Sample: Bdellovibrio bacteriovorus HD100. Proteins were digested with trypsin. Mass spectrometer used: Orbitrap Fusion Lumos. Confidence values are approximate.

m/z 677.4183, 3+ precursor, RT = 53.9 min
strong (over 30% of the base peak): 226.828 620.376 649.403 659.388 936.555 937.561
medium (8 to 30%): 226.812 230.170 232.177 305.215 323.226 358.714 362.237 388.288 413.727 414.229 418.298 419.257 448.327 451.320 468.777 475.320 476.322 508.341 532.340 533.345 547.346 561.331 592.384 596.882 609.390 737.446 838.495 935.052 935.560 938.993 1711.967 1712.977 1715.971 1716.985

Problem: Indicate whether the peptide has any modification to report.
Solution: Yes - a TMTpro tag on the N-terminus, a TMTpro tag on K3 and a TMTpro tag on K11.

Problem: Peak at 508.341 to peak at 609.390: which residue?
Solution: With a residue mass of 101.048, threonine (T) matches the gap of 101.049.

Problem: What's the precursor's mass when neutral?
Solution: A neutral mass of 2029.233 Da follows from (m/z − 1.00728) × 3.

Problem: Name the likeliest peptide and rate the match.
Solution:
  (tmtpro)-NIK(tmtpro)EVTGATGK(tmtpro) (99%)

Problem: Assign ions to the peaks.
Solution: 305.215 cleaved tag, 419.257 b1, 451.320 y1, 508.341 y2, 532.340 b2, 547.346 b4²⁺, 596.882 b5²⁺, 609.390 y3, 737.446 y5, 838.495 y6, 937.561 y7

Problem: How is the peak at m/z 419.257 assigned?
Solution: That's b1 at m/z 419.257, in other words the first residue (N), charge 1+.